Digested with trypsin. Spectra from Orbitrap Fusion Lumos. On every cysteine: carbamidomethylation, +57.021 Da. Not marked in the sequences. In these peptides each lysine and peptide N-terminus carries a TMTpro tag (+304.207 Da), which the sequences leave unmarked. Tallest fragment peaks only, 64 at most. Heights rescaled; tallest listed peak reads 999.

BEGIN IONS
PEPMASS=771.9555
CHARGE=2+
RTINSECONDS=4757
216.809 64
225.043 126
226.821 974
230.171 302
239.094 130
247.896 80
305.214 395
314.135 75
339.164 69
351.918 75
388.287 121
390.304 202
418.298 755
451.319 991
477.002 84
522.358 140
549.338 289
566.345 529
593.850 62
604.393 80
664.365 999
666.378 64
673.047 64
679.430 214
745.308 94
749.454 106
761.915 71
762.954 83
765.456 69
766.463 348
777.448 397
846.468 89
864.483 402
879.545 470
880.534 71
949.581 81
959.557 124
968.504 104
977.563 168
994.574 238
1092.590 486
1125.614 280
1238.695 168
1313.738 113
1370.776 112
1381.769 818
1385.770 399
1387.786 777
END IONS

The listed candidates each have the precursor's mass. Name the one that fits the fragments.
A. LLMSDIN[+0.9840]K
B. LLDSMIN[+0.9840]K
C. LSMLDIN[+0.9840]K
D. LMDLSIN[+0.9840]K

Answer: D
Compare the matched b and y ions: 9 for A, 8 for B, 9 for C and 14 for D.

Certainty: near certain, 99%
Interpreted peaks: 305.214 (tag ion); 390.304 (a1); 418.298 (b1); 451.319 (y1); 549.338 (b2); 566.345 (y2); 664.365 (b3); 679.430 (y3); 749.454 (a4); 762.954 (precursor-H2O++); 766.463 (y4); 777.448 (b4); 846.468 (b5-H2O); 864.483 (b5); 879.545 (y5); 959.557 (b6-H2O); 977.563 (b6); 994.574 (y6); 1092.590 (b7); 1125.614 (y7)